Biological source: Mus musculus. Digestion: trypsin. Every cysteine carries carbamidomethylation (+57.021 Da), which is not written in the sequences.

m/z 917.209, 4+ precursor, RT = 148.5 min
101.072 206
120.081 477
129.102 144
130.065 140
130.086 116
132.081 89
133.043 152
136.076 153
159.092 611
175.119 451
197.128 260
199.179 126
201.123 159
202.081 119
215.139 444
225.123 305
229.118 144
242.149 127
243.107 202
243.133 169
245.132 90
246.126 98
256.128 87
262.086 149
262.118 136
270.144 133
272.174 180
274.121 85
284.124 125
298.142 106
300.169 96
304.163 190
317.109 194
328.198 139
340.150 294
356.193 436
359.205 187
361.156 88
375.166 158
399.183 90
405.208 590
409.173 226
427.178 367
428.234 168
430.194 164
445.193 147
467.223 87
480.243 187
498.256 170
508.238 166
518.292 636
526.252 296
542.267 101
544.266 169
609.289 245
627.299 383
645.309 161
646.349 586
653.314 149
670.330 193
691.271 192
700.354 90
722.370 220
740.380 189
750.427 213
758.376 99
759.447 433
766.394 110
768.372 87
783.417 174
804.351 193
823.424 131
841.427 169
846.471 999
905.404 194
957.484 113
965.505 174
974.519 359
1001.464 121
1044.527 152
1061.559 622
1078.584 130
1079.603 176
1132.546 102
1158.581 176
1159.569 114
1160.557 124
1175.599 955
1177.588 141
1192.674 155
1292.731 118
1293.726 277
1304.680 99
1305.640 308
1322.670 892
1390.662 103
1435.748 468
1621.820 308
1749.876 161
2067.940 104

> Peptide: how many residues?
Number of residues: 32.

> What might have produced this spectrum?
ELDSVTLTCLSNDIGANIQWLFNSQSLQLTER, 99%

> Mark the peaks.
101.07 [imm. Q]; 120.08 [imm. F]; 133.04 [imm. C(cam)]; 159.09 [imm. W]; 175.12 [y1]; 201.12 [VT internal]; 202.08 [SN internal]; 215.14 [a2]; 225.12 [b2-H2O]; 229.12 [LD internal]; 242.15 [IQ internal]; 243.11 [GAN internal]; 243.13 [b2]; 246.13 [CL-CO internal]; 262.09 [TC internal]; 262.12 [FN internal]; 272.17 [WL-CO internal]; 274.12 [CL internal]; 300.17 [WL internal]; 304.16 [y2]; 317.11 [SND internal]; 340.15 [b3-H2O]; 356.19 [NIQ internal]; 361.16 [CLS internal]; 375.17 [LTC internal]; 405.21 [y3]; 427.18 [b4-H2O]; 430.19 [LSND internal]; 445.19 [b4]; 518.29 [y4]; 526.25 [b5-H2O]; 544.27 [b5]; 627.30 [b6-H2O]; 645.31 [b6]; 646.35 [y5]; 653.31 [y11-NH3²⁺]; 740.38 [b7-H2O]; 759.45 [y6]; 841.43 [b8-H2O]; 846.47 [y7]; 957.48 [y8-NH3]; 974.52 [y8]; 1001.46 [b9-H2O]; 1044.53 [y9-NH3]; 1061.56 [y9]; 1132.55 [b10]; 1158.58 [y10-NH3]; 1175.60 [y10]; 1305.64 [y11-NH3]; 1322.67 [y11]; 1435.75 [y12]; 1621.82 [y13]; 1749.88 [y14]